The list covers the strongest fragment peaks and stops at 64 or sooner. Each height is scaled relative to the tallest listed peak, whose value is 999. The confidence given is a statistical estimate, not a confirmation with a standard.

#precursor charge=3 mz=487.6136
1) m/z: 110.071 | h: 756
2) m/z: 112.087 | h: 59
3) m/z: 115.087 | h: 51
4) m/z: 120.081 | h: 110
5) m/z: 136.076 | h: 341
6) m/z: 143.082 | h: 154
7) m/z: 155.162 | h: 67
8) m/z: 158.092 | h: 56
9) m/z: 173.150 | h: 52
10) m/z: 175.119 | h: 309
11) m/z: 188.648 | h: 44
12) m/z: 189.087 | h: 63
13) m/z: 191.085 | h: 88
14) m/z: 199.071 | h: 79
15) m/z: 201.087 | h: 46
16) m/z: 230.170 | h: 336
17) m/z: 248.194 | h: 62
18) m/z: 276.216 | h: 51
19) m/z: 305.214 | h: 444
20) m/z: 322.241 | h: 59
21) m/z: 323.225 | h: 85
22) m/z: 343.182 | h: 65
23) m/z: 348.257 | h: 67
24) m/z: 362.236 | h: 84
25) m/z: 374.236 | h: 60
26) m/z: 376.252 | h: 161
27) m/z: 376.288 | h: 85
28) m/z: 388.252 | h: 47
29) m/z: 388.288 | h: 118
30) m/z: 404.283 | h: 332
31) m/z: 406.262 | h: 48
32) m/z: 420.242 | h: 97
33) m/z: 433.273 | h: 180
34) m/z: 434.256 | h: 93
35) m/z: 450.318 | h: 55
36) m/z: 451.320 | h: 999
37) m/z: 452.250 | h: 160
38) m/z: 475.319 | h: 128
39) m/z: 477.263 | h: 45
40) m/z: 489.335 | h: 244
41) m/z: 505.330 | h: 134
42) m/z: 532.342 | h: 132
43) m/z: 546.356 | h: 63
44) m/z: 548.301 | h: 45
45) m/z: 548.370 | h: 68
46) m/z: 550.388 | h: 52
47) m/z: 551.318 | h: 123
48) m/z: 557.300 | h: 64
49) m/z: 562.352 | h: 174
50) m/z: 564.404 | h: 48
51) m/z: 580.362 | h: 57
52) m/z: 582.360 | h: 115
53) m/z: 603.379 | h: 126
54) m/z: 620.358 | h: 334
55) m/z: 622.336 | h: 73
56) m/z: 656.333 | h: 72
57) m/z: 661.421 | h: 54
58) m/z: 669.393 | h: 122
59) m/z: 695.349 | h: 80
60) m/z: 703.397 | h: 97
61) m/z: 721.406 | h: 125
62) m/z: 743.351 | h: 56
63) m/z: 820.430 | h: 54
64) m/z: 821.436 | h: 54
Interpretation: (+304.21)-VTDTASMK(+304.21)
Posterior probability: 0.99
Competing matches: -
Modifications: a TMTpro tag on the N-terminus and a TMTpro tag on K8; Molecular formula: C50[13C]14H111N11[15N]4O20S; Calculated monoisotopic mass: 1459.8202 Da; Mass error: -0.8 ppm; Bond coverage: 7 of 7; Species: Homo sapiens; Observed mass: 1459.819 Da
Ion assignments:
mz,ion
305.214,intact tag
376.288,a1
404.283,b1
451.320,y1
505.330,b2
582.360,y2
620.358,b3
669.393,y3
703.397,b4-H2O
721.406,b4

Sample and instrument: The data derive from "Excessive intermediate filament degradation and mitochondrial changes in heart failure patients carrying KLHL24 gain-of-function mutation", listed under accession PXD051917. Sample origin: Homo sapiens. Cleavage enzyme: trypsin. Setup: Orbitrap Exploris 480, HCD.